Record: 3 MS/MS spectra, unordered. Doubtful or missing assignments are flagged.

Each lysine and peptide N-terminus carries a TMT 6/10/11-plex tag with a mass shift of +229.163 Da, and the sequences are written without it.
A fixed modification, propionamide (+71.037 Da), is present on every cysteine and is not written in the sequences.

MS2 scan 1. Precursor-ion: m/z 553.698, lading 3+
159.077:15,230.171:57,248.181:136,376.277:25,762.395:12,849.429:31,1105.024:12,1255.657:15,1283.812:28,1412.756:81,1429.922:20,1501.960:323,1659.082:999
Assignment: GGVVGIKVDK [low, 45%]
Fragment assignments: 230.171: tag ion | 376.277: y1 | 1283.812: b9 | 1659.082: prec

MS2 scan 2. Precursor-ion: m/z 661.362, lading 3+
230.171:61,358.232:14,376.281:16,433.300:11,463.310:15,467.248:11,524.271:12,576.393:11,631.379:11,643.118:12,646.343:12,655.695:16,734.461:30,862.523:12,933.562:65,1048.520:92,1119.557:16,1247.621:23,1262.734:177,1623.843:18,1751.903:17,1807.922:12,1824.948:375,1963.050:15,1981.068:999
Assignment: none found

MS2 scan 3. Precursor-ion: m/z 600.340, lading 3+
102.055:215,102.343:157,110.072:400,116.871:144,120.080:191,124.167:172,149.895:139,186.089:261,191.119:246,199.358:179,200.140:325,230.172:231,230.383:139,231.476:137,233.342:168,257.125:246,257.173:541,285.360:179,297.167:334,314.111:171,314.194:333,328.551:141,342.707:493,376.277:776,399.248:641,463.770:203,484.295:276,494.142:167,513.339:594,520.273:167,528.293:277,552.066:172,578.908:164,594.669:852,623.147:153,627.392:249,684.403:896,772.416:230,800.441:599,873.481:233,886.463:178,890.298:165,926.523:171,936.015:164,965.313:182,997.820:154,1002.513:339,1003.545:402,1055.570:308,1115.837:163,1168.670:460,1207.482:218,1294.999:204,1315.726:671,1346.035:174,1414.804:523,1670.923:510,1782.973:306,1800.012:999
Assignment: no confident match

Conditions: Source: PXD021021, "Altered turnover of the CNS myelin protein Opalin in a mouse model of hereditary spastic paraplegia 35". The sample analysed here came from Mus musculus. Digest: trypsin. The instrument in this experiment was LTQ Orbitrap Velos. Fragment peaks have been charge-reduced to 1+ wherever their charge could be determined.